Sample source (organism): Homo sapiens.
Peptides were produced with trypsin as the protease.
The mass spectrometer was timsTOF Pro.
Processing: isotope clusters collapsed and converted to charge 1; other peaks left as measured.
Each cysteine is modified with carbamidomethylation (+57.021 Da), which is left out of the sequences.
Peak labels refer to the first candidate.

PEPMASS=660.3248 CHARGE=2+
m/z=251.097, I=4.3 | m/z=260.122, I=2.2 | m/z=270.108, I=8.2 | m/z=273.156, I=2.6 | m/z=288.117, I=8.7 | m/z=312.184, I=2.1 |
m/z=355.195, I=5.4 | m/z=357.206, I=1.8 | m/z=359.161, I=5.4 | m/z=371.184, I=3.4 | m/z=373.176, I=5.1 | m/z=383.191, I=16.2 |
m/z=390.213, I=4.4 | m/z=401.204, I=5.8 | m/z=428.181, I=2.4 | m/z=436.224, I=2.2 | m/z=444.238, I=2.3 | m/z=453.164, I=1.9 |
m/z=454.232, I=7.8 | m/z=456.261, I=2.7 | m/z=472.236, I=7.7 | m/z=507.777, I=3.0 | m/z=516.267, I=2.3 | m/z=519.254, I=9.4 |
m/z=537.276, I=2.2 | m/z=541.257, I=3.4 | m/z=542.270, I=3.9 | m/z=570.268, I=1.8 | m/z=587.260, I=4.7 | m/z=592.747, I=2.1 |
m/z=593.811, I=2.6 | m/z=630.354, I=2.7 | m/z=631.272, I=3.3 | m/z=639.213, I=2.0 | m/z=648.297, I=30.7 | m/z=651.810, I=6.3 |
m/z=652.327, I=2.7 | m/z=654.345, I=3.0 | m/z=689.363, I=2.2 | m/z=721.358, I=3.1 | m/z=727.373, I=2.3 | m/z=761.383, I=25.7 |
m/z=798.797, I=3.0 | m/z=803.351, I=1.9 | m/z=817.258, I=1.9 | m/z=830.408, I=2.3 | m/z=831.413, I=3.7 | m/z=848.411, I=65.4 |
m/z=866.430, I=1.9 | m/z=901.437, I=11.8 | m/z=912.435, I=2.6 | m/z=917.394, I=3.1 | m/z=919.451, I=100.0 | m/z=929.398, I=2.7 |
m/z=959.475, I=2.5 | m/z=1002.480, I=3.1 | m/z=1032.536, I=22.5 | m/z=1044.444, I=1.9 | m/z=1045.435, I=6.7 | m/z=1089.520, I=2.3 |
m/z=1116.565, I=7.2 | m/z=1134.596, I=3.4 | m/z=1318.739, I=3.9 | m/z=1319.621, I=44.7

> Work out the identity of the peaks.
390.213 -> y3 | 519.254 -> y4 | 648.297 -> y5 | 761.383 -> y6 | 848.411 -> y7 | 919.451 -> y8 | 1032.536 -> y9 | 288.117 -> b3 | 401.204 -> b4 | 472.236 -> b5 | 631.272 -> y5-NH3 | 830.408 -> y7-H2O | 901.437 -> y8-H2O | 1116.565 -> y10-NH3 | 593.811 -> y11-H2O++ | 270.108 -> b3-H2O | 383.191 -> b4-H2O | 454.232 -> b5-H2O | 654.345 -> b7-H2O | 912.435 -> b9-H2O | 260.122 -> a3 | 651.810 -> p-NH3++

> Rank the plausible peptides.
  DATIASLEETNR: 99%